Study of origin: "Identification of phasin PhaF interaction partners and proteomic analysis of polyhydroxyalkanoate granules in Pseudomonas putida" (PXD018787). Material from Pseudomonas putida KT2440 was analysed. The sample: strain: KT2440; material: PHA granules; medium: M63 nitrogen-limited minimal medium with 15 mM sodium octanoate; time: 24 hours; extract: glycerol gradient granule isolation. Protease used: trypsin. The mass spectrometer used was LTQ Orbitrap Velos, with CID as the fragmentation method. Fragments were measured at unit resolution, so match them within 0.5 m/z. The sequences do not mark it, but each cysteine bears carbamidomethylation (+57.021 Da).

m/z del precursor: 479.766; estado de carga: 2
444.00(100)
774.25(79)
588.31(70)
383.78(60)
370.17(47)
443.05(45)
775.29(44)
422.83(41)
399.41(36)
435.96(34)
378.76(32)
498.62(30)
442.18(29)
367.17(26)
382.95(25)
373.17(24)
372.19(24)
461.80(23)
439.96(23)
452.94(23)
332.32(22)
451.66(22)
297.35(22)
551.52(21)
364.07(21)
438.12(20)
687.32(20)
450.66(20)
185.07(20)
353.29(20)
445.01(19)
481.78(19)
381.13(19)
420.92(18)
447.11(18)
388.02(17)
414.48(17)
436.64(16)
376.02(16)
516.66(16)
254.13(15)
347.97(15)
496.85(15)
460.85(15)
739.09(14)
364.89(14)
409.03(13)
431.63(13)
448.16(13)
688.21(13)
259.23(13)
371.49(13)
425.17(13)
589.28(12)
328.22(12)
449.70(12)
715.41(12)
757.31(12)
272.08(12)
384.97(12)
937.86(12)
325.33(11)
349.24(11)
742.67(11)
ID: LASVQQQGK 95%
Mods: none
Monoisotopic mass: 957.5243 Da
Explained intensity: 21%
Stretches of unproven order: L1-A2, Q7-K9
Fragment annotation: 185.07 [b2+], 254.13 [b3-H2O+], 272.08 [b3+], 332.32 [y3+], 353.29 [b4-H2O+], 588.31 [y5+], 589.28 [y5+ M+1], 687.32 [y6+], 774.25 [y7+], 775.29 [y7+ M+1]